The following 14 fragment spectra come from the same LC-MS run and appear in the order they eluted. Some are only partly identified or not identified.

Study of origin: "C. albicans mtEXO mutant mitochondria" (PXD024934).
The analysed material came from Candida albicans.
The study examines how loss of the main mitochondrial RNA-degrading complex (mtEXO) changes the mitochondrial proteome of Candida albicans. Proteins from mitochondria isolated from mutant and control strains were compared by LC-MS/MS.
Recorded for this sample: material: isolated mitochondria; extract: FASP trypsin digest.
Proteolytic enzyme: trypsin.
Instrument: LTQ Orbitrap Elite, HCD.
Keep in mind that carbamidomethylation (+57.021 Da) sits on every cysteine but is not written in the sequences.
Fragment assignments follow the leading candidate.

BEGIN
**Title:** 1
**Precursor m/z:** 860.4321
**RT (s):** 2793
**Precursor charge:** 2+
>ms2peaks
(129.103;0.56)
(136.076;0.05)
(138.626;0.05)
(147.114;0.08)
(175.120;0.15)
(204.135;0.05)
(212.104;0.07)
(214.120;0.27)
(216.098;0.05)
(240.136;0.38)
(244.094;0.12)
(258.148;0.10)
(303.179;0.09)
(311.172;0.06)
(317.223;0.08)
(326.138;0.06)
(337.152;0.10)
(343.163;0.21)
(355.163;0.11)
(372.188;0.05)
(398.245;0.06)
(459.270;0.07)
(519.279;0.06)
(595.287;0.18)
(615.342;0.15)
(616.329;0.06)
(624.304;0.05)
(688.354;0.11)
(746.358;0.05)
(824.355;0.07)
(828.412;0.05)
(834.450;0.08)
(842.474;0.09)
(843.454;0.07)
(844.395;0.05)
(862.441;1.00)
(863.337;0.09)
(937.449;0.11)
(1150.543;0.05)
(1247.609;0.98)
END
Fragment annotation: 136.076 imm Y | 175.120 y1 | 214.120 b2 | 303.179 y3 | 311.172 internal-PNV | 326.138 b3-NH3 | 343.163 b3 | 372.188 internal-NEK | 595.287 y5 | 624.304 y11++ | 688.354 y12++ | 824.355 y7 | 937.449 y8 | 1247.609 y11
ID: VNEKPNVINDYEAGR selected as M+2 (99%)

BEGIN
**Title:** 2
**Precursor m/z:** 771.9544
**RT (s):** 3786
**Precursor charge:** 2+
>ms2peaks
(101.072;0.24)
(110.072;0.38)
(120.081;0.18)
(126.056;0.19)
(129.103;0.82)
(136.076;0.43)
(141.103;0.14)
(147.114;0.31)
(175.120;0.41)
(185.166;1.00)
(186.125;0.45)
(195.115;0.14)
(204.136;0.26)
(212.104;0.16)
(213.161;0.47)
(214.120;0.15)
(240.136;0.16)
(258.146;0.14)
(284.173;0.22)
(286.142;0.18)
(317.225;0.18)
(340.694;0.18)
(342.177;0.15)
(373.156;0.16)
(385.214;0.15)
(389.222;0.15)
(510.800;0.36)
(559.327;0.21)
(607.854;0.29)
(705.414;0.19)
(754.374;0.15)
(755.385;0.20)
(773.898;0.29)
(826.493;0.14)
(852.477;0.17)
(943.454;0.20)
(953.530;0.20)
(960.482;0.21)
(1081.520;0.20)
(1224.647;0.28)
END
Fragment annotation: 129.103 y1-H2O | 147.114 y1 | 185.166 a2 | 186.125 y2-H2O | 204.136 y2 | 213.161 b2 | 317.225 y3 | 826.493 y8-NH3
ID: IVEKDNSNLVILGK selected as M+1 (50%); alternatively anything else (50%)

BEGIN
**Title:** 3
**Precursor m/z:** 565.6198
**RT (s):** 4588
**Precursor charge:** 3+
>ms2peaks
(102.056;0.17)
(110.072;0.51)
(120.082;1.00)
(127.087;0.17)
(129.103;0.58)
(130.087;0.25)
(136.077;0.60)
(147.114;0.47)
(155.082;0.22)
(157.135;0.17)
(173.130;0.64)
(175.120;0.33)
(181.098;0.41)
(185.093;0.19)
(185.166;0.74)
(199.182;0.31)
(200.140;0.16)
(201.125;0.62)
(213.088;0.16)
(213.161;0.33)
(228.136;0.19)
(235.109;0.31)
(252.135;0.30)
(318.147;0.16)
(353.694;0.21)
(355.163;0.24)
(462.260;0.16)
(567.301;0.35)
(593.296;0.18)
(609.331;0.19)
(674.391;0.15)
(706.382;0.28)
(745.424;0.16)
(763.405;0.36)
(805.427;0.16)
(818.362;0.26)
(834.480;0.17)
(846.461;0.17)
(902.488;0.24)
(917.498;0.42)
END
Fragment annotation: 102.056 imm E | 110.072 imm H | 120.082 imm F | 129.103 y1-H2O | 130.087 y1-NH3 | 136.077 imm Y | 147.114 y1 | 228.136 internal-GLG | 318.147 internal-PGY | 353.694 y6++ | 609.331 y5 | 706.382 y6 | 763.405 y7 | 818.362 b8
ID: YGHAANFGLGPGYLEK selected as M+1 (90%)

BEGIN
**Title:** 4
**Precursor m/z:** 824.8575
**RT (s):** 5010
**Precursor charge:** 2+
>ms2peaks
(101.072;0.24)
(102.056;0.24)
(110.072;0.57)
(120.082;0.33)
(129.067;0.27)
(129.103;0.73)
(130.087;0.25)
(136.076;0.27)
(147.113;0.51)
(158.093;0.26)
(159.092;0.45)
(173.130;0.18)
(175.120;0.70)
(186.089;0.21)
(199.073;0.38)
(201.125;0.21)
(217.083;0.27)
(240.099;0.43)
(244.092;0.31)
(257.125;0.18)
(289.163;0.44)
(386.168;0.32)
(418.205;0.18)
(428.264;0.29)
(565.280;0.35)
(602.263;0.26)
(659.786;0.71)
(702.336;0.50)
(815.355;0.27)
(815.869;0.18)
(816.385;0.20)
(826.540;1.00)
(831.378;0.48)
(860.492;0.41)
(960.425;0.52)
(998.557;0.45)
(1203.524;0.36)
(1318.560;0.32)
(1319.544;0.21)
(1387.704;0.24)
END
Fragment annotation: 102.056 a1 | 110.072 imm H | 120.082 imm F | 158.093 y1-NH3 | 159.092 imm W | 173.130 internal-SL-CO | 175.120 y1 | 199.073 b2-H2O | 201.125 internal-SL | 217.083 b2 | 244.092 internal-EN | 289.163 y2 | 418.205 y3 | 565.280 y4 | 602.263 y9++ | 659.786 y10++ | 702.336 y5 | 815.355 precursor-H2O++ | 831.378 y6 | 960.425 y7 | 1203.524 y9 | 1318.560 y10
ID: ESLDGWEEHFENR selected as M+1 (99%)

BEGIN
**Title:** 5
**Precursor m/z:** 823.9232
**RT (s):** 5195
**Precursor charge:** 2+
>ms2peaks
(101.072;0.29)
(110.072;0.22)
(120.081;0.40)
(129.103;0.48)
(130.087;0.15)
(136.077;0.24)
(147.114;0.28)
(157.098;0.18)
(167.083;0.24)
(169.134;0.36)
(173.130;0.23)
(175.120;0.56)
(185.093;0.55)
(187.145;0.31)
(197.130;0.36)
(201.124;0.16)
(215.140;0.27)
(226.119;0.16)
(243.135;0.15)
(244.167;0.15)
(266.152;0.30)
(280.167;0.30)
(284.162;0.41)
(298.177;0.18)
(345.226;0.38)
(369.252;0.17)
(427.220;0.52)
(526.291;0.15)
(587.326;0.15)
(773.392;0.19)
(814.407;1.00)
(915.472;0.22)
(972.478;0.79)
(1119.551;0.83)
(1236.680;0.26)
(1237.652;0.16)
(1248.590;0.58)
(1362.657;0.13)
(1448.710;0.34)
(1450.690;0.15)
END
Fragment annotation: 101.072 imm Q | 120.081 imm F | 157.098 internal-PS-CO | 167.083 internal-PS-H2O | 169.134 a2 | 173.130 internal-SI-CO | 175.120 y1 | 185.093 internal-PS | 197.130 b2 | 201.124 internal-SI | 215.140 internal-IE-CO | 243.135 internal-IE | 266.152 b3-H2O | 280.167 internal-PSI-H2O | 284.162 b3 | 298.177 internal-PSI | 345.226 y3 | 427.220 internal-PSIE | 526.291 b5 | 773.392 y14++ | 814.407 y7 | 972.478 y9 | 1119.551 y10 | 1248.590 y11 | 1448.710 y13
ID: VPSIEFGTPEQDAVR selected as M+2 (99%)

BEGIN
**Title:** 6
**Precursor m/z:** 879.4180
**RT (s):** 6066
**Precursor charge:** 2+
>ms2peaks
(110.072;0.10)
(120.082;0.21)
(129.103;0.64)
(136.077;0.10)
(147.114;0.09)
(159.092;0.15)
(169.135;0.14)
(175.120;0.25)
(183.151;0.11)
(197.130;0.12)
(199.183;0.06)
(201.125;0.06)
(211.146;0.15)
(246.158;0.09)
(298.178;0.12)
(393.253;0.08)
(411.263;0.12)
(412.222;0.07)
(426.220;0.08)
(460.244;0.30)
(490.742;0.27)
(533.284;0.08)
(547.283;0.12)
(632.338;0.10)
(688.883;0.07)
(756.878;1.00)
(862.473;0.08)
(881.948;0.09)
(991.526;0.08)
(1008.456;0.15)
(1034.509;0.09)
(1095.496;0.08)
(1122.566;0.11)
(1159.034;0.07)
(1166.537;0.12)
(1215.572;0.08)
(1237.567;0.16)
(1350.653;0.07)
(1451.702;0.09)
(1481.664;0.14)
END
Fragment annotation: 120.082 imm F | 175.120 y1 | 991.526 y8 | 1122.566 y9 | 1481.664 y12
ID: FKDDEMENAEFLLR selected as M+1 (90%)

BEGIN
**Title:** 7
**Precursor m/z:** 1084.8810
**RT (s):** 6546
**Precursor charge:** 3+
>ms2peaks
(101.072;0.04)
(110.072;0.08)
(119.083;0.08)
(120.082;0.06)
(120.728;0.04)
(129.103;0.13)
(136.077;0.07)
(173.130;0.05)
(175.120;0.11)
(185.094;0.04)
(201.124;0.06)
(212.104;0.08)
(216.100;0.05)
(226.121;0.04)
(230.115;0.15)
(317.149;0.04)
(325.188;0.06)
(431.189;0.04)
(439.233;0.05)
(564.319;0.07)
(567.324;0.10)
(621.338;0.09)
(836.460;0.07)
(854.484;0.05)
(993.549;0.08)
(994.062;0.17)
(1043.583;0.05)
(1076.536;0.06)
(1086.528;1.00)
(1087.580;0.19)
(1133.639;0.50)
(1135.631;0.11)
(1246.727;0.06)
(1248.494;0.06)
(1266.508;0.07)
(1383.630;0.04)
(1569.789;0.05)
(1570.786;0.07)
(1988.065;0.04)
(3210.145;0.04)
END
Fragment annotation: 101.072 imm Q | 136.077 imm Y | 175.120 y1 | 212.104 b2-H2O | 230.115 b2 | 317.149 b3 | 325.188 internal-PNI | 431.189 b4 | 567.324 y10++ | 621.338 y5 | 836.460 y7 | 994.062 y18++ | 1043.583 y19++ | 1133.639 y10 | 1246.727 y11 | 1248.494 b13-H2O | 1266.508 b13
ID: TQSNSDSSSTGDVPNIN[+0.9840]TSLIPSISKPVYSR (30%); alternatively TQSNSDSSSTGDVPN[+0.9840]INTSLIPSISKPVYSR (30%); alternatively TQSNSDSSSTGDVPNINTSLIPSISKPVYSR selected as M+1 (30%)

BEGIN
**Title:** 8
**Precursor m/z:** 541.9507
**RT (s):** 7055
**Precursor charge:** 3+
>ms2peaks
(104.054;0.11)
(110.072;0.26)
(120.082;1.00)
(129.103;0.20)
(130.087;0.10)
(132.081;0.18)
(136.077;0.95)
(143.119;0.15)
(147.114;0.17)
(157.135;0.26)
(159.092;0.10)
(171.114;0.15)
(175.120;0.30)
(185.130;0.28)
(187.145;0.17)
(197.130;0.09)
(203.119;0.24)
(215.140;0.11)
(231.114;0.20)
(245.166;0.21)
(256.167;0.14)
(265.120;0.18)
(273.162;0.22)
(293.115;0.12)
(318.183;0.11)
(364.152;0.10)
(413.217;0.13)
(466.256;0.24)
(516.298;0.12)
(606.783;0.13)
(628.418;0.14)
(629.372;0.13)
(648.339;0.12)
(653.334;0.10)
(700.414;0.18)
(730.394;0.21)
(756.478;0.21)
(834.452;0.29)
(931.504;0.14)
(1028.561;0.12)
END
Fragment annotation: 104.054 imm M | 110.072 imm H | 120.082 imm F | 129.103 y1-H2O | 130.087 y1-NH3 | 136.077 imm Y | 147.114 y1 | 265.120 a2 | 293.115 b2 | 318.183 internal-GLF | 364.152 b3 | 413.217 y3 | 730.394 y6
ID: YEAMLATIGLFHEK selected as M+1 (75%); alternatively anything else (25%)

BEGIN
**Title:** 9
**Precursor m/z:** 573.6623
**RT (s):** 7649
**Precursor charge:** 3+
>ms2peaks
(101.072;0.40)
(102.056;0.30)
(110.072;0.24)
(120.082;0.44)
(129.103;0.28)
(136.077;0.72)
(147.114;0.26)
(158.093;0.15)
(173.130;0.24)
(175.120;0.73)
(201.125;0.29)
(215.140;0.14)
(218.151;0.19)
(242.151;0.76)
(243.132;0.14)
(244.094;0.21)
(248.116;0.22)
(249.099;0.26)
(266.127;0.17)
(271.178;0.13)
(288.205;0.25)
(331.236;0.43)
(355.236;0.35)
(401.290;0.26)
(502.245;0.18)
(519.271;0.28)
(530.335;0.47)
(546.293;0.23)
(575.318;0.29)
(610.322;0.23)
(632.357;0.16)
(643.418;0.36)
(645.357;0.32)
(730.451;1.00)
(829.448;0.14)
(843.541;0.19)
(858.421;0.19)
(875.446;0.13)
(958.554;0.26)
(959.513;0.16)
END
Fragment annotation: 101.072 a1 | 102.056 imm E | 110.072 imm H | 158.093 y1-NH3 | 173.130 internal-LS-CO | 175.120 y1 | 201.125 internal-LS | 242.151 internal-LQ | 244.094 internal-QD | 248.116 b2-H2O | 249.099 b2-NH3 | 266.127 b2 | 271.178 y2-NH3 | 288.205 y2 | 401.290 y3 | 502.245 b5-NH3 | 519.271 b5 | 530.335 y4 | 610.322 internal-PGVLQD | 632.357 b6 | 643.418 y5 | 730.451 y6 | 843.541 y7 | 858.421 b8-NH3 | 875.446 b8
ID: QHPGVLQDLSLEILR selected as M+1 (99%)

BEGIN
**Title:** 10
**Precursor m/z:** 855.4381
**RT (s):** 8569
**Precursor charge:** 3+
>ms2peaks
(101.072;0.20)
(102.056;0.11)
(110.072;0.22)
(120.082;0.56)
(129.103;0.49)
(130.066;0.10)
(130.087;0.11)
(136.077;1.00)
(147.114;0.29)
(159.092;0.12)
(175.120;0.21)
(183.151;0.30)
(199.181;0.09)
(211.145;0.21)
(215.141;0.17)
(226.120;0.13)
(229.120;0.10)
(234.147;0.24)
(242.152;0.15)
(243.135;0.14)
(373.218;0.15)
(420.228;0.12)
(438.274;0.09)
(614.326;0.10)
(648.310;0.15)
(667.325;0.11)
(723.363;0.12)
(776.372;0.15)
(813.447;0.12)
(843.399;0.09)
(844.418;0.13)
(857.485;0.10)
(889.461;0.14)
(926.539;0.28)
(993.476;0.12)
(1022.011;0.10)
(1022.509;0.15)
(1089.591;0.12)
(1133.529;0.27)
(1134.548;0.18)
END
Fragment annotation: 101.072 imm Q | 102.056 imm E | 129.103 y1-H2O | 130.087 y1-NH3 | 136.077 imm Y | 147.114 y1 | 159.092 imm W | 215.141 internal-EL-CO | 229.120 internal-DI | 234.147 y2 | 242.152 internal-LQ | 243.135 internal-EL | 420.228 y3 | 648.310 y5 | 776.372 y6 | 813.447 b8 | 889.461 y7 | 926.539 b9 | 1089.591 b10 | 1133.529 y9
ID: KLQDIASGLYNNLDELQNNWSK selected as M+1 (95%)

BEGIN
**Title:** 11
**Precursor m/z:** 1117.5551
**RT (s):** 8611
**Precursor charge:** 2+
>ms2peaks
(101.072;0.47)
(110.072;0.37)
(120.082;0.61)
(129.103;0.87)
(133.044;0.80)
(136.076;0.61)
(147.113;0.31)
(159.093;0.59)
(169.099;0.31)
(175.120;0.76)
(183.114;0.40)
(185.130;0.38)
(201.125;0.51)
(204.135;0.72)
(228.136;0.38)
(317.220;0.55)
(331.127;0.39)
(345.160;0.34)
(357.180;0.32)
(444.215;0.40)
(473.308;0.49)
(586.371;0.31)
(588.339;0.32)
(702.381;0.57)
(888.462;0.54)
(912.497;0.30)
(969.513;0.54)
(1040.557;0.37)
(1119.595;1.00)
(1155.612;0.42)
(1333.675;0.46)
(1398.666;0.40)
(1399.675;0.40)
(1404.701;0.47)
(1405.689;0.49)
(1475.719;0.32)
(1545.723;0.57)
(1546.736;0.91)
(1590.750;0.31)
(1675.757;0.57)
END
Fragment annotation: 129.103 y1-H2O | 133.044 imm C(cam) | 147.113 y1 | 159.093 imm W | 185.130 b2 | 204.135 y2 | 317.220 y3 | 345.160 b3 | 473.308 y5 | 588.339 y6 | 702.381 y7 | 888.462 y8 | 1155.612 y11-H2O | 1333.675 y12 | 1404.701 y13
ID: LACSVLN[+0.9840]AACTALWNDGVIGK (90%)

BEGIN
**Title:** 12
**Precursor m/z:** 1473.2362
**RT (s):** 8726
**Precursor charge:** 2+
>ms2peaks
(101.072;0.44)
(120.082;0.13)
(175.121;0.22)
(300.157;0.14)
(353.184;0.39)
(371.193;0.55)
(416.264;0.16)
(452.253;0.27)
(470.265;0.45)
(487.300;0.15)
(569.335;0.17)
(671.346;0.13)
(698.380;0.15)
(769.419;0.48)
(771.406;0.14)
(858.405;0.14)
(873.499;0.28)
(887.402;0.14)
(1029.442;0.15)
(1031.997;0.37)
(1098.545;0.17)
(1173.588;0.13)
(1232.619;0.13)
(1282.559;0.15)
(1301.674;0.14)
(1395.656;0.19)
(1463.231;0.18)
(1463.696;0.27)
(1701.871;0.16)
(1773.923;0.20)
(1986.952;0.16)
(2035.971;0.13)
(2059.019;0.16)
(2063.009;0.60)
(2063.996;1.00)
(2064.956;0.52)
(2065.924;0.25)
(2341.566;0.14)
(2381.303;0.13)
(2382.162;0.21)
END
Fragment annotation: 101.072 imm Q | 175.121 y1 | 416.264 y4 | 470.265 y5-NH3 | 487.300 y5 | 873.499 y8 | 1029.442 b10 | 1098.545 y22++ | 1173.588 y11 | 1301.674 y12 | 1463.231 precursor-H2O++ | 1463.696 precursor-NH3++ | 1701.871 y16 | 2059.019 y21
ID: SLDMLGMHGSAAAN[+0.9840]TAIQNADCIIALGAR selected as M+2 (70%); alternatively SLDMLGMHGSAAANTAIQ[+0.9840]NADCIIALGAR selected as M+2 (5%); alternatively SLDMLGMHGSAAANTAIQNADCIIALGAR selected as M+3 (5%); alternatively ELQVVEAIPNELDQSHVDFLETSGFK selected as M+1 (5%)

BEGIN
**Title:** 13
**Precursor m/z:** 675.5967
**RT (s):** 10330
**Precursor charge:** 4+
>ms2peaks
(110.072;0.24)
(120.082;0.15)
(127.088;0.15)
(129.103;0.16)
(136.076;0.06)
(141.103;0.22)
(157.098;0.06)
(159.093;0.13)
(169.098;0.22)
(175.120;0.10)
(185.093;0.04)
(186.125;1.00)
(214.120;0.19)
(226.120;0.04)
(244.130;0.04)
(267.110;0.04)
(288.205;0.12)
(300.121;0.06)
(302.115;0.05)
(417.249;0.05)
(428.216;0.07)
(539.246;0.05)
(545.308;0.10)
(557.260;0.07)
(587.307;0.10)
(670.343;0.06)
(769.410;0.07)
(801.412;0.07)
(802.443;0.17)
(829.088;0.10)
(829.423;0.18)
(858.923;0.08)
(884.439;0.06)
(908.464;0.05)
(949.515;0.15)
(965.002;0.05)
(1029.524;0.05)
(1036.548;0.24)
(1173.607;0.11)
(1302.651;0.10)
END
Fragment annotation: 110.072 imm H | 120.082 imm F | 157.098 internal-PS-CO | 159.093 imm W | 175.120 y1 | 185.093 internal-PS | 186.125 a2 | 214.120 b2 | 244.130 internal-DK | 267.110 internal-EH | 288.205 y2 | 300.121 internal-PSD | 302.115 internal-DW | 417.249 y3 | 428.216 internal-PSDK | 545.308 y4 | 557.260 internal-PSDKE | 587.307 y10++ | 670.343 internal-PSDKEL | 801.412 y13++ | 802.443 y7 | 829.088 y21+++ | 829.423 y21+++ 13C | 858.923 y14++ | 908.464 y15++ | 949.515 y8 | 965.002 y16++ | 1029.524 y17++ | 1036.548 y9 | 1173.607 y10 | 1302.651 y11
ID: NVPSDKELVDWIEHSFGSIQELR selected as M+1 (98%)

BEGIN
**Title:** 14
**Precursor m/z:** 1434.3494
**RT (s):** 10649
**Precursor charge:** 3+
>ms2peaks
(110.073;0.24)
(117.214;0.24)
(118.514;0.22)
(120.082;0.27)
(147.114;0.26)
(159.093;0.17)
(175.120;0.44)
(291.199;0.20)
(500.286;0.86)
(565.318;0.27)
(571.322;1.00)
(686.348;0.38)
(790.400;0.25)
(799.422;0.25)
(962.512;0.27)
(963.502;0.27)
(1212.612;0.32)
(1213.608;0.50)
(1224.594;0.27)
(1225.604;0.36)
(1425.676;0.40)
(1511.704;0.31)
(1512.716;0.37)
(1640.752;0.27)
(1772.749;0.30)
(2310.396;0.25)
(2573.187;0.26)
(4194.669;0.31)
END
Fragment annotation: 110.073 imm H | 120.082 imm F | 175.120 y1 | 500.286 y4 | 565.318 b5 | 571.322 y5 | 686.348 y6 | 799.422 y7 | 962.512 y8 | 1212.612 b11 | 1213.608 b11 13C | 1224.594 y10 | 1225.604 y10 13C | 1511.704 y13 | 1512.716 y13 13C | 1640.752 y14 | 2573.187 y22
ID: TNHLVTVENGFPGFGVGSEICAQIMESEAFDYLDAPVER selected as M+2 (75%); alternatively TNHLVTVEN[+0.9840]GFPGFGVGSEICAQIMESEAFDYLDAPVER selected as M+1 (15%)